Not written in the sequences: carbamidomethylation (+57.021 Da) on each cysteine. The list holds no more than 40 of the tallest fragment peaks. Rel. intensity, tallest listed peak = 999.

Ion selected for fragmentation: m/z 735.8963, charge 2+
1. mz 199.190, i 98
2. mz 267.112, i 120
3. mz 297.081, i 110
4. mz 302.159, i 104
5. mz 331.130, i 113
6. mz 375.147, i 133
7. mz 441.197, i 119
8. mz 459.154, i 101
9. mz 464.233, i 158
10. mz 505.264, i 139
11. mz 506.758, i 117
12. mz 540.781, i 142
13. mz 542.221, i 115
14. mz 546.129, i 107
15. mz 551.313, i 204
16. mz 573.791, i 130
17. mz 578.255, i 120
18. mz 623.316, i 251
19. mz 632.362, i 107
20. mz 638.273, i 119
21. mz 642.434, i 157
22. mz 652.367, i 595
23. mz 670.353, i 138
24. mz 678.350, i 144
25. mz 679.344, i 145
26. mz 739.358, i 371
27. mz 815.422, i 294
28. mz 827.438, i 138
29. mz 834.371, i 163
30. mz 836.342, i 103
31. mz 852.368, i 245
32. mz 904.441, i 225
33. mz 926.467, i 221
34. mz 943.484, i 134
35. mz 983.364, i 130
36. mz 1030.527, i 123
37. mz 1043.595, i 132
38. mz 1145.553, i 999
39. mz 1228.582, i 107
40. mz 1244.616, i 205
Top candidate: ILVN[Deamidated]SQYTASVFK
Probability: 0.99
Mass error: +1.0 ppm
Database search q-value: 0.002
Protein match: Alpha-1,3/1,6-mannosyltransferase ALG2 (Alg2, Q9DBE8)
Location: 173-185
Species: Mus musculus
Measured neutral mass: 1469.778 Da
Labelled peaks:
m/z 506.76: y9-H2O^2
m/z 551.31: y5
m/z 652.37: y6
m/z 670.35: y12-H2O^2
m/z 679.34: y12^2
m/z 815.42: y7
m/z 926.47: y8-NH3
m/z 943.48: y8
m/z 1030.53: y9
m/z 1145.55: y10
m/z 1244.62: y11

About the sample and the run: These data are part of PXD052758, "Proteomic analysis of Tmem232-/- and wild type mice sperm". The sample material stems from Mus musculus. Sample details: material: sperm from caudal epididymis; time: 8 weeks old; multiplexed genotypes: Tmem232 knockout and wild type. Digest: trypsin. What were the spectra measured on? timsTOF Pro. Multiply charged fragments may be listed at their singly charged m/z, since the data were charge-deconvoluted.